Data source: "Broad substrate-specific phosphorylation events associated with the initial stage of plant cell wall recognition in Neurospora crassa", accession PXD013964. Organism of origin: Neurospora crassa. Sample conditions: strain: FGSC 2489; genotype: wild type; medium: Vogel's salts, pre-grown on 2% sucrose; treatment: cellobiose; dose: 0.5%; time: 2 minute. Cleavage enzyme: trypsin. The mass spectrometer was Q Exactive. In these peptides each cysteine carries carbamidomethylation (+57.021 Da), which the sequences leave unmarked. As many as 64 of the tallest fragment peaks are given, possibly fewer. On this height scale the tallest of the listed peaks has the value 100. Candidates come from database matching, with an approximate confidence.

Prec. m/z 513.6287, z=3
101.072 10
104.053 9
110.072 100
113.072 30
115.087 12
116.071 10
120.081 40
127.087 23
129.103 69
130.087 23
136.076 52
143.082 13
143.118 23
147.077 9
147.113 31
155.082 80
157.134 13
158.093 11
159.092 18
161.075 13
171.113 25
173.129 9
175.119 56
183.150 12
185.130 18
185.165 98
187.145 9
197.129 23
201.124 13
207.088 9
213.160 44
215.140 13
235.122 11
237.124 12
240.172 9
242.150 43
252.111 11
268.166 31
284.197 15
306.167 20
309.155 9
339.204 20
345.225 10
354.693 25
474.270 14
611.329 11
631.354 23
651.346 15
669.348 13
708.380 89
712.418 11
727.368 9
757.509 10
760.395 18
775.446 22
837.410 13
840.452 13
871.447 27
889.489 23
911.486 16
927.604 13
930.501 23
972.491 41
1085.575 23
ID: LVAAVLTYPHEVAR
Certainty: near certain
PTMs: none; Calculated mass: 1537.8617 Da; Precursor mass error: +1.7 ppm; Bond coverage: 10 of 13; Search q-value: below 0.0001; Protein: Mitochondrial carrier protein RIM2 (NCU01916, Q7SH90); Location: 304-317; Species: Neurospora crassa; Neutral mass: 1537.864 Da; Stretches of unproven order: L1-V2, A4-V5, V12-A13
Peak labels: 110.072 [imm(H)], 115.087 [AA-28 internal], 136.076 [imm(Y)], 143.082 [AA internal], 143.118 [VA-28 internal], 158.093 [y1-17], 171.113 [VA internal], 175.119 [y1], 185.165 [a2], 187.145 [LT-28 internal], 197.129 [LT-18 internal], 213.160 [b2], 215.140 [LT internal], 242.150 [VAA internal], 284.197 [b3], 306.167 [y5(2+)], 345.225 [y3], 354.693 [y6(2+)], 474.270 [y4], 611.329 [y5], 708.380 [y6], 871.447 [y7], 972.491 [y8], 1085.575 [y9]